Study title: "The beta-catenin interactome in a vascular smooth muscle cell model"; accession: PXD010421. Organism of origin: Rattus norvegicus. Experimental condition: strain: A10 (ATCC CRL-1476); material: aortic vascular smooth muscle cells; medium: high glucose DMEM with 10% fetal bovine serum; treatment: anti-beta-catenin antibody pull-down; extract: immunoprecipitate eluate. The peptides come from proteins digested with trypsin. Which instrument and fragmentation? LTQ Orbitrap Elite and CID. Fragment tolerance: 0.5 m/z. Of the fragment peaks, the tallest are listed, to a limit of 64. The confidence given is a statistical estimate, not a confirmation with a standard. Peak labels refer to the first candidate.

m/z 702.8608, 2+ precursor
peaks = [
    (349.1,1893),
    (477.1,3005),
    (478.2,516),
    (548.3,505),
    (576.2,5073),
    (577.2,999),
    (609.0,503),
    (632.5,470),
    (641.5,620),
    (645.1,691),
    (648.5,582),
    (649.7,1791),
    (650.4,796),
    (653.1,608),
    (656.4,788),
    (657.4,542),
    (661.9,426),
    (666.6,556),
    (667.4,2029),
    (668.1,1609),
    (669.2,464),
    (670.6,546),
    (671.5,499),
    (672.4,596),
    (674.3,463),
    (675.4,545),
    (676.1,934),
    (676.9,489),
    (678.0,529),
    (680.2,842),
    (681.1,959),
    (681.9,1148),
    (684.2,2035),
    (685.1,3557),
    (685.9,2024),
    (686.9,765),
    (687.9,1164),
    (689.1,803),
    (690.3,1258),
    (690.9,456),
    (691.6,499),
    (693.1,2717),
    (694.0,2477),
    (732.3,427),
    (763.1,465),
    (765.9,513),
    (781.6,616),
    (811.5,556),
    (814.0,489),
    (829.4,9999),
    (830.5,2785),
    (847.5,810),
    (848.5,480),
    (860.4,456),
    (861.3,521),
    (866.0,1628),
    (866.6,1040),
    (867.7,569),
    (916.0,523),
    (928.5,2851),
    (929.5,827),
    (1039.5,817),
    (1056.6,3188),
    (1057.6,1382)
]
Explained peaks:
- y_8, 829.4
- y_9 +V, 928.5
- y_10 +Q, 1056.6
- b_2 +(+57.02)-YQ, 349.1
- b_3 +Q, 477.1
- b_4 +V, 576.2
- y_10-17, 1039.5
- a_4, 548.3
- b_3 M+1, 478.2
- b_4 M+1, 577.2
- y_8 M+1, 830.5
- y_9 M+1, 929.5
- y_10 M+1, 1057.6
Sequences that fit:
  (+57.02)-YQQVPTDALANK | toss-up
Measured neutral mass: 1403.707 Da